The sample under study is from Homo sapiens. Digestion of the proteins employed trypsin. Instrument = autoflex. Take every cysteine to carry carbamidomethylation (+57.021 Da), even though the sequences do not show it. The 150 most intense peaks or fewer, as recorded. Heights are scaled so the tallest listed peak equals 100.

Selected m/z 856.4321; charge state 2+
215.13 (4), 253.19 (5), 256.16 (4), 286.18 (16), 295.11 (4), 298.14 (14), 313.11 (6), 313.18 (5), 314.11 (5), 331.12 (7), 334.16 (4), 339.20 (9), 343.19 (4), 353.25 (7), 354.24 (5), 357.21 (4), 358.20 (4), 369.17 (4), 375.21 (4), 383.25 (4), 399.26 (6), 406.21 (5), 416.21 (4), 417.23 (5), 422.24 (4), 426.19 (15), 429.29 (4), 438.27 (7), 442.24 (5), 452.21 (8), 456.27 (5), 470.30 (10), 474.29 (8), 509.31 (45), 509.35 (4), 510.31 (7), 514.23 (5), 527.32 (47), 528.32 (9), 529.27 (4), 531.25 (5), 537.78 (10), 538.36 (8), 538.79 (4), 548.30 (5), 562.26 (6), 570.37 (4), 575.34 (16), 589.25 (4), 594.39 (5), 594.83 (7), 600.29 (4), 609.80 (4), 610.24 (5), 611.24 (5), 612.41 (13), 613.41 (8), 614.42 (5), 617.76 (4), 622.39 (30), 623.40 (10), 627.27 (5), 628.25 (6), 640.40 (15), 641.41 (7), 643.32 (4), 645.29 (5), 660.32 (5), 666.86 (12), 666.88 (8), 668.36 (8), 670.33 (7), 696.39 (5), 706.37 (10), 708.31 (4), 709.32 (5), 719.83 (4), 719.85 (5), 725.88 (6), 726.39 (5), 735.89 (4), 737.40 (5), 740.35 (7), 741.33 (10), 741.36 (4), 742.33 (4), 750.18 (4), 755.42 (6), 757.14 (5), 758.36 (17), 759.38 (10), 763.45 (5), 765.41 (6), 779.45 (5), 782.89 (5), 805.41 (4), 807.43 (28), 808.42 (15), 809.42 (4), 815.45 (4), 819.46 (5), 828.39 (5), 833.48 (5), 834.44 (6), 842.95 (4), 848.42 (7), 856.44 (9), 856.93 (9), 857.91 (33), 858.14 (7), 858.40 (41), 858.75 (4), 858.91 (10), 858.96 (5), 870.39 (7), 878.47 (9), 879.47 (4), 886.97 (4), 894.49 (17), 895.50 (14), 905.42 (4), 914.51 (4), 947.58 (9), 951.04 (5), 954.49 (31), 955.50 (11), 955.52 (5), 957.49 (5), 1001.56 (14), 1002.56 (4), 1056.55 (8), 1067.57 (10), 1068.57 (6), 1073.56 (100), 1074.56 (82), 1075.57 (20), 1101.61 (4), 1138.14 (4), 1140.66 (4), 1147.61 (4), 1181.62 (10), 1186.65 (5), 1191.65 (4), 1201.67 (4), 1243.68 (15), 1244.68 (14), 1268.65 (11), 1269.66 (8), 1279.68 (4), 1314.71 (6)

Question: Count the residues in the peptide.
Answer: The peptide is 15 residues long.

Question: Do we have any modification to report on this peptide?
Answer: No, nothing to report.

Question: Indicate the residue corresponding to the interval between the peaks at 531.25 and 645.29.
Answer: The spacing comes out at 114.04. That corresponds to asparagine (N), residue mass 114.04.

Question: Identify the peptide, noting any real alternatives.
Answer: ENSLSNLFTMTVEVK (99%)

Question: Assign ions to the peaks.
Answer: 474.29 y4, 575.34 y5, 706.37 y6, 807.43 y7, 954.49 y8, 1067.57 y9, 1181.62 y10, 1268.65 y11, 331.12 b3, 531.25 b5, 645.29 b6, 758.36 b7, 905.42 b8, 357.21 y3-H2O, 358.20 y3-NH3, 456.27 y4-H2O, 725.88 y13-H2O(2+), 726.39 y13-NH3(2+), 782.89 y14-H2O(2+), 313.11 b3-H2O, 426.19 b4-H2O, 627.27 b6-H2O, 628.25 b6-NH3, 740.35 b7-H2O, 741.33 b7-NH3, 741.36 b7-H2O 13C, 742.33 b7-NH3 13C, 808.42 y7 13C, 955.50 y8 13C, 1068.57 y9 13C, 1269.66 y11 13C
Probable second peptide in the scan: AITIAGIPQSIIECVK (2+), giving 286.18 b3, 399.26 b4, 406.21 y3, 470.30 b5, 527.32 b6, 640.40 b7, 1073.56 y9, 1186.65 y10